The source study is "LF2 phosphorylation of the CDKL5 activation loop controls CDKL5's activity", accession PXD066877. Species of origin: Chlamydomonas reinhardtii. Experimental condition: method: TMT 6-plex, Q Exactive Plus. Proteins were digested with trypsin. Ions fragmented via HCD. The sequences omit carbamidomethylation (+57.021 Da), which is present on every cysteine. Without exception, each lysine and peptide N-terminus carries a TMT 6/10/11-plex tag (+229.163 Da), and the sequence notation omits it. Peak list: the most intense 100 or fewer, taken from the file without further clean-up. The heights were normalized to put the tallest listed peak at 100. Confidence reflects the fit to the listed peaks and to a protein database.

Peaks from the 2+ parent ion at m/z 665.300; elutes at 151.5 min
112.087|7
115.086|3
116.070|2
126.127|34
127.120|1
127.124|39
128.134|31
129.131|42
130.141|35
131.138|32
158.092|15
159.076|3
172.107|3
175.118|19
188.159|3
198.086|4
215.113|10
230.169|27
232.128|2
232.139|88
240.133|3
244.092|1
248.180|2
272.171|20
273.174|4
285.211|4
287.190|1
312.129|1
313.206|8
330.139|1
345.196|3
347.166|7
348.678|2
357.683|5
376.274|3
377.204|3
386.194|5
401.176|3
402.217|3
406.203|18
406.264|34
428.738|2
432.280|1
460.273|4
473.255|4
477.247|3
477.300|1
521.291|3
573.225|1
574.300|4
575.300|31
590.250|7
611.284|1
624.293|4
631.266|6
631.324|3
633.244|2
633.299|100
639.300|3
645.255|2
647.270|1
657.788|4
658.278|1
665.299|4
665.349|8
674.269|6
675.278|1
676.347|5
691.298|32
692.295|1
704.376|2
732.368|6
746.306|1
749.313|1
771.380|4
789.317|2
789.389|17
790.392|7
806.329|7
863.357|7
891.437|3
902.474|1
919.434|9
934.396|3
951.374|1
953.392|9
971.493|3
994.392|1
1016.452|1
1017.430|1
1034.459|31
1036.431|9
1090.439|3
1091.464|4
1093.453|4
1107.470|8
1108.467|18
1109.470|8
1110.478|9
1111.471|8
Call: M[Oxidation]FDTNEDGR (0.99)
Modified residues: oxidation on M1; Molecular formula: C51[13C]4H85N14[15N]O21S; Monoisotopic mass: 1328.5870 Da; Explained intensity: 67%; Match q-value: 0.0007; Protein: Uncharacterized protein (CHLRE_17g718750v5, A0A2K3CQ70); Neutral mass: 1328.585 Da
Peak assignments:
* 175.12 = y1+
* 232.14 = y2+
* 347.17 = y3+
* 590.25 = y5+
* 691.30 = y6+
* 806.33 = y7+
* 953.39 = y8+
* 377.20 = b1+
* 639.30 = b3+
* 158.09 = y1-NH3+
* 215.11 = y2-NH3+
* 330.14 = y3-NH3+
* 573.23 = y5-NH3+
* 674.27 = y6-NH3+
* 460.27 = b2-CH4SO+
* 575.30 = b3-CH4SO+
* 676.35 = b4-CH4SO+
* 790.39 = b5-CH4SO+
* 919.43 = b6-CH4SO+
* 1034.46 = b7-CH4SO+
* 633.30 = precursor-CH4SO++
* 665.30 = precursor++
* 112.09 = immonium R-NH3
* 230.17 = cleaved tag
* 126.13 = tag reporter
* 127.12 = tag reporter
* 127.12 = tag reporter
* 128.13 = tag reporter
* 129.13 = tag reporter
* 130.14 = tag reporter
* 131.14 = tag reporter
* 675.28 = y6-NH3+ isotope
* 692.30 = y6+ isotope